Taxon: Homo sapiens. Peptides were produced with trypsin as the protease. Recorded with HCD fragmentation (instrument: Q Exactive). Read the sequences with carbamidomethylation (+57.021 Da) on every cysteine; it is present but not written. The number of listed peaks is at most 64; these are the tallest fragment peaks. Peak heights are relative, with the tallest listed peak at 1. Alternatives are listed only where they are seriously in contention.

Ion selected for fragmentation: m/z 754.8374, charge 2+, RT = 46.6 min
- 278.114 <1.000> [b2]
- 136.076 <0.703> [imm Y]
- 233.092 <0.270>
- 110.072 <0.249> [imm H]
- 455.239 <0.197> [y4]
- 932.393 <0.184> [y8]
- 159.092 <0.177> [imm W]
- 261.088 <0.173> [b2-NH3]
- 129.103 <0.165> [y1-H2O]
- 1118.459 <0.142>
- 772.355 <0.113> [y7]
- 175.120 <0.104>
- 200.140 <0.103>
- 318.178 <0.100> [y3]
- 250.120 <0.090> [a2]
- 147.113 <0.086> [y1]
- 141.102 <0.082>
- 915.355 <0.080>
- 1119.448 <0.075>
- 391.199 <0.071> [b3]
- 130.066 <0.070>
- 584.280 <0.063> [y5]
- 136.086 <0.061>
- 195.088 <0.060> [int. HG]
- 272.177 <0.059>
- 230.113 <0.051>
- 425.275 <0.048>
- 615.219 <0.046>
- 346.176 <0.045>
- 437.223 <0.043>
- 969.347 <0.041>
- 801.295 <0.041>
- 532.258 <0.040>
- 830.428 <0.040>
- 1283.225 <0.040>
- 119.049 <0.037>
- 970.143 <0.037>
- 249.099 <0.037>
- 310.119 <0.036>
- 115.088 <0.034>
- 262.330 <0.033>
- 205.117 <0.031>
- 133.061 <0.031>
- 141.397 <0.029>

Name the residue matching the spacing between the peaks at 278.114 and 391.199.
The two peaks differ by 113.085; this matches leucine or isoleucine (L/I), residue mass 113.084.

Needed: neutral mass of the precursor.
1507.660 Da, obtained as 2 × (m/z − 1.00728).

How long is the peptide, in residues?
Residue count: 12.

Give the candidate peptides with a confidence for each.
YNIWCSTEHGNK, 99%

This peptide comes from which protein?
YTH domain-containing family protein 2 (YTHDF2, Q9Y5A9), residues 429 to 440.